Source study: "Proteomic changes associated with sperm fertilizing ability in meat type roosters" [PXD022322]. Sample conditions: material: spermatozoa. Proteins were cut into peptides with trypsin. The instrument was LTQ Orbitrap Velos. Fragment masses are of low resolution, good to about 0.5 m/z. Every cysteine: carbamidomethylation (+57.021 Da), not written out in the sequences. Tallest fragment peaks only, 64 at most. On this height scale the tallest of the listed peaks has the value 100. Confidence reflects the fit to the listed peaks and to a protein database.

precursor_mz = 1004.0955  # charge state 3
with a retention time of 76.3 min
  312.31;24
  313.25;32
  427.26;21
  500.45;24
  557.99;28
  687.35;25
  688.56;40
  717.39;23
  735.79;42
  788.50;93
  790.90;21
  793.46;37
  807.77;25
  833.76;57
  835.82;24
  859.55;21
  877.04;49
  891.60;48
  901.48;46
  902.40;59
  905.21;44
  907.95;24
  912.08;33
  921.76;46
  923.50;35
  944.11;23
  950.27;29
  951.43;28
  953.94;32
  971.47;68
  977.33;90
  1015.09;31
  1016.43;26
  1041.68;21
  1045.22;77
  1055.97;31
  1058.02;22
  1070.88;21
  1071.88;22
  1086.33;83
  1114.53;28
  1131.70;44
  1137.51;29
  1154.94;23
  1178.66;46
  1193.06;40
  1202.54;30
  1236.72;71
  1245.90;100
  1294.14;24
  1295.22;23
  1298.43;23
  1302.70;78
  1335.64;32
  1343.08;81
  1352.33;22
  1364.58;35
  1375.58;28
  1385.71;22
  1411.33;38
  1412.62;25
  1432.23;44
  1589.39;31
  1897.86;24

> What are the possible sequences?
1) M[Oxidation]CVNSEWGCLGDDGALDNVLTPYDHR | near certain

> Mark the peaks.
y2 312.31
y3 427.26
y9^2 557.99
y5 687.35
y13^2 735.79
y6 788.50
y14^2 793.46
b16^2 891.60
y7 901.48
b7 923.50
y18^2 1016.43
y9 1114.53
y20^2 1137.51
y21^2 1202.54
y22^2 1245.90
y23^2 1302.70
y24^2 1352.33
y25^2 1432.23

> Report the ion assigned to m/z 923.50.
m/z 923.50 is identified as b7, representing the first 7 residues (MCVNSEW), charge 1+.

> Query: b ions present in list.
b7 and b16.